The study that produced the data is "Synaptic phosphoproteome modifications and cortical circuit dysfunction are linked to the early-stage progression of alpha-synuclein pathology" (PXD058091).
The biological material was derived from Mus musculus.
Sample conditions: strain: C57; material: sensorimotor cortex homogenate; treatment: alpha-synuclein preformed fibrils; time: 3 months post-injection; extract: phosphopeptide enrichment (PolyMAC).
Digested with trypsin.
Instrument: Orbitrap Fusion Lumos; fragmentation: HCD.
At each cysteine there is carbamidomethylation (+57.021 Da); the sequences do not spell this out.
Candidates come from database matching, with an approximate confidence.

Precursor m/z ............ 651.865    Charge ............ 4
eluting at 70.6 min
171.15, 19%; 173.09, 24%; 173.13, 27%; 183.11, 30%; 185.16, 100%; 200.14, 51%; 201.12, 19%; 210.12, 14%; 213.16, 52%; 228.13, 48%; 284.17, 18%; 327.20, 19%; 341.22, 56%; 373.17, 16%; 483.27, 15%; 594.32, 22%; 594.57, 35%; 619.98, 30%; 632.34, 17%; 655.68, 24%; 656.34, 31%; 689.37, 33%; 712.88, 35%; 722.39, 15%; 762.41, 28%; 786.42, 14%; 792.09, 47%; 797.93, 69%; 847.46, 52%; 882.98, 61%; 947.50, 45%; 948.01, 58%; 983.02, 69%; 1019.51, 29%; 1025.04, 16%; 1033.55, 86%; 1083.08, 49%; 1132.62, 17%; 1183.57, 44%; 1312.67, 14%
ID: IVQVVTAEAVAVLKGEQEKEAQHK
P(correct): 99%
Could also be: none
Matched intensity: 83%
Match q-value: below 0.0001
Neutral mass: 2603.431 Da
Order not fixed by the main ion series: I1-V2, G15-E20, A21-Q22, H23-K24
Peak identities: 173.09 internal-TA, 173.13 internal-VT-28, 183.11 internal-VT-18, 185.16 a2, 200.14 internal-VQ-28, 201.12 internal-VT, 213.16 b2, 228.13 internal-VQ, 284.17 y2, 327.20 internal-VQV, 341.22 b3, 373.17 internal-TAEA, 483.27 y4, 655.68 y18(3+), 656.34 y11(2+), 689.37 y19(3+), 712.88 y12(2+), 722.39 y20(3+), 762.41 y13(2+), 797.93 y14(2+), 847.46 y15(2+), 882.98 y16(2+), 947.50 y17(2+), 948.01 y17(2+)+i, 983.02 y18(2+), 1025.04 y19-17(2+), 1033.55 y19(2+), 1083.08 y20(2+), 1132.62 y21(2+), 1183.57 y10